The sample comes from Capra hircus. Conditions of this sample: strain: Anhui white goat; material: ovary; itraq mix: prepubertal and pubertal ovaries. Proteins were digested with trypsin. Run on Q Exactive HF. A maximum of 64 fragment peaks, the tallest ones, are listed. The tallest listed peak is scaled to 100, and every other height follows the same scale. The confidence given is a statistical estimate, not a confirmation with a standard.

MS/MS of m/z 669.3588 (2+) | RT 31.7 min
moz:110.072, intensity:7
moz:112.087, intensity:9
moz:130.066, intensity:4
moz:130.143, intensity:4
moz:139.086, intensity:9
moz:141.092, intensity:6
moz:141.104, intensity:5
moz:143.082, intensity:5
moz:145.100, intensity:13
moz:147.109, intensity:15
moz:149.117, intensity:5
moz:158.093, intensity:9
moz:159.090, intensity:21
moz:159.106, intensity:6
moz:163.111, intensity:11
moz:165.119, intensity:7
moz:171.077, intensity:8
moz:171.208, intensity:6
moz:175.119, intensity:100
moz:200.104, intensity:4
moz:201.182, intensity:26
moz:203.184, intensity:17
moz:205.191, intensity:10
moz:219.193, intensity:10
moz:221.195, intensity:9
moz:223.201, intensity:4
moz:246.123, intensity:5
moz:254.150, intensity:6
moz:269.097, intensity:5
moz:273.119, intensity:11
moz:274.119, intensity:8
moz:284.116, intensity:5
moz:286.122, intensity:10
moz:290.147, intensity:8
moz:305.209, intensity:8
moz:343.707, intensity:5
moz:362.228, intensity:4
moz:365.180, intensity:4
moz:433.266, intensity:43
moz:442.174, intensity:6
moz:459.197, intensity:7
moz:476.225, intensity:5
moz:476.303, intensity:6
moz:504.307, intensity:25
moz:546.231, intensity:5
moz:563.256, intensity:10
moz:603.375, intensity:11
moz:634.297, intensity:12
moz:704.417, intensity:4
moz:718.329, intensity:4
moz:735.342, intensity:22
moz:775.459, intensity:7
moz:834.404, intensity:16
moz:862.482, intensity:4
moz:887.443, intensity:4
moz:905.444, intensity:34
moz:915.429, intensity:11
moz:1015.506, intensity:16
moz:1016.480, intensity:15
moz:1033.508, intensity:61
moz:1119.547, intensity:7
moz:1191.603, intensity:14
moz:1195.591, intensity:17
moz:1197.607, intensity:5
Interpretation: (+304.21)-QAVTASWDR
How sure: 99%
PTMs: an iTRAQ 8-plex tag on the N-terminus; Chemical formula: C51[13C]7H92N17[15N]O18; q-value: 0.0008; Neutral mass: 1336.703 Da; Residues the ladder does not order: none
Peak labels: {"175.119": "y1", "290.147": "y2", "476.225": "y3", "563.256": "y4", "634.297": "y5", "735.342": "y6", "834.404": "y7", "905.444": "y8", "433.266": "b1", "504.307": "b2", "603.375": "b3", "704.417": "b4", "775.459": "b5", "862.482": "b6", "158.093": "y1-NH3", "273.119": "y2-NH3", "459.197": "y3-NH3", "546.231": "y4-NH3", "887.443": "y8-H2O", "246.123": "SW-CO internal", "274.119": "SW internal", "112.087": "Imm-R-NH3", "159.090": "Imm-W"}